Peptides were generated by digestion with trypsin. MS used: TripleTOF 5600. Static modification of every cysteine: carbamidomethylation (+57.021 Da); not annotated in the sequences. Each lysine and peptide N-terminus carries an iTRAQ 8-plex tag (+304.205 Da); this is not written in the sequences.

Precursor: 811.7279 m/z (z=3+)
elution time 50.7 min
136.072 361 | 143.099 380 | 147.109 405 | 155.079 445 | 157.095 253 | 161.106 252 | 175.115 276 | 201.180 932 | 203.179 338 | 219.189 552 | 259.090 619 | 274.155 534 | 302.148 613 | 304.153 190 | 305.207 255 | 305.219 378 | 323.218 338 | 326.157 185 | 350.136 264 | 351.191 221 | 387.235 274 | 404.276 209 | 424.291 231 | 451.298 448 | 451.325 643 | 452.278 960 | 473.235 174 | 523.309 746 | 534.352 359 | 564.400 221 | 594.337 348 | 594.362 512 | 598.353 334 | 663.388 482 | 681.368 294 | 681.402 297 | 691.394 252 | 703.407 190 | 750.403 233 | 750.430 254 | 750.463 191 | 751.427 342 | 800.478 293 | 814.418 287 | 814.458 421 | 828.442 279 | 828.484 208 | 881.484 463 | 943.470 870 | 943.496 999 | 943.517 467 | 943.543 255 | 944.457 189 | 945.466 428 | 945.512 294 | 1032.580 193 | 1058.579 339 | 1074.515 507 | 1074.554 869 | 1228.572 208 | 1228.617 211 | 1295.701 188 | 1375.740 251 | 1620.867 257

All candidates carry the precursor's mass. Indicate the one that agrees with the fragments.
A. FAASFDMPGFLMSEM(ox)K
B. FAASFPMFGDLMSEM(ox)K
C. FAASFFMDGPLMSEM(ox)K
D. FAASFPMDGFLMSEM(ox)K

FAASFDMPGFLMSEM(ox)K, candidate A.

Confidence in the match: 99%
Fragment matches:
ion	m/z
b1	452.278
b6	943.470
b2	523.309
y1	451.325
internal PGF	302.148
b3	594.362
b7	1074.515
b4-H2O	663.388
y5	945.466
y2-CH4SO	534.352
y2	598.353
y4	814.418
b5	828.442
y4-CH4SO	750.430
a1	424.291
b9	1228.617
y5++	473.235